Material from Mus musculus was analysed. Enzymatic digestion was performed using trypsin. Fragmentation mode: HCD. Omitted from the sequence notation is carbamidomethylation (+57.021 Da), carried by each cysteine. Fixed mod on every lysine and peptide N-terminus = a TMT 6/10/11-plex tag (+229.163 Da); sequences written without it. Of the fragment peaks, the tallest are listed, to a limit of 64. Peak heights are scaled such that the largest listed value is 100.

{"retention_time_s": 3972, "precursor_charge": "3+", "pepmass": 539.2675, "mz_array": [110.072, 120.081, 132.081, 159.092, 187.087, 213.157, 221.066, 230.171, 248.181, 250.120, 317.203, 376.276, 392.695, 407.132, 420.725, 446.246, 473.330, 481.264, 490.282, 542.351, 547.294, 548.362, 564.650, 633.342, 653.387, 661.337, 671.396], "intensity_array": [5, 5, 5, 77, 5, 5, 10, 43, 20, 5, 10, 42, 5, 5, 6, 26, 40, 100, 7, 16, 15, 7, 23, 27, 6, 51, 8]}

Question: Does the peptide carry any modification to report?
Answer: Affirmative: phosphorylation on S7.

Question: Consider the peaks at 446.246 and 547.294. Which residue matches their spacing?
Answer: Measured gap 101.048 versus residue mass 101.048: a match to threonine (T).

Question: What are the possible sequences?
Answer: SETNWES(ph)PK
Posterior probability: 99%

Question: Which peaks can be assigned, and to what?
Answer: 159.092 is immonium W, 230.171 is whole tag, 317.203 is b1, 376.276 is y1, 446.246 is b2, 473.330 is y2, 542.351 is y3-H3PO4, 547.294 is b3, 633.342 is a4, 661.337 is b4, 671.396 is y4-H3PO4

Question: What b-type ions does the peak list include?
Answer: b1, b2, b3 and b4.